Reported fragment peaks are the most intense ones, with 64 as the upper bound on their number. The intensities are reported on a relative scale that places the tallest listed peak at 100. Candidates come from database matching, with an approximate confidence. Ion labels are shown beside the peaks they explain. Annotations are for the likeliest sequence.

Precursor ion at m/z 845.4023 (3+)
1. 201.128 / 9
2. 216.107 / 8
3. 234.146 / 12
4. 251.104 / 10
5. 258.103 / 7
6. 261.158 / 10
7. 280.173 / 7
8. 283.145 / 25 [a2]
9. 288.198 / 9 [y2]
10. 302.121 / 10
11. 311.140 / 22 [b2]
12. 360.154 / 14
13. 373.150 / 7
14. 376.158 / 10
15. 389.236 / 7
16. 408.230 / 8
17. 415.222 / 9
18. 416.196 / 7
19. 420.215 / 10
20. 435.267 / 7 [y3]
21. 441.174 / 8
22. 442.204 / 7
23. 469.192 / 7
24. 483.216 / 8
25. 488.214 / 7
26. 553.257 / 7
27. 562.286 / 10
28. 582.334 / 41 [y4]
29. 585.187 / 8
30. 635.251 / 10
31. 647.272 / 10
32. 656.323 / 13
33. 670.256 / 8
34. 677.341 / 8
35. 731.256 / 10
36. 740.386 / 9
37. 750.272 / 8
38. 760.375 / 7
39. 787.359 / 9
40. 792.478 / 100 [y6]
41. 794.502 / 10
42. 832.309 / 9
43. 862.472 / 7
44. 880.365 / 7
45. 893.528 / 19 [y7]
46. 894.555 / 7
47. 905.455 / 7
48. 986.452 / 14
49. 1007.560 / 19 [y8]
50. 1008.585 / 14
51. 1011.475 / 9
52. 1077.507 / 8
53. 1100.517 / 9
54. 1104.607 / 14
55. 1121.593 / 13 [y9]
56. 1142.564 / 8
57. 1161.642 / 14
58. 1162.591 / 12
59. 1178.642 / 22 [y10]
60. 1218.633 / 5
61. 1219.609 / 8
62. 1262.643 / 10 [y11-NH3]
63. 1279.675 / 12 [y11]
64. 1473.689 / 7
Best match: FYTEEGNWDLTGNNTPIFFIR
Probability correct: 99%
Elemental formula: C118H164N28O35
Matched intensity: 39%
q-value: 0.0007
Measured neutral mass: 2533.185 Da

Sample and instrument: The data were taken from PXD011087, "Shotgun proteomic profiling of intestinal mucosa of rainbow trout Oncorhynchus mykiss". The sample under study is from Oncorhynchus mykiss. Sample details: material: posterior intestinal mucosa; treatment: Yersinia ruckeri biotype 2 (A7959-11) bath exposure; time: 3 days post exposure; extract: FASP tryptic digest. Proteins were subjected to digestion with trypsin. Instrument = TripleTOF 5600.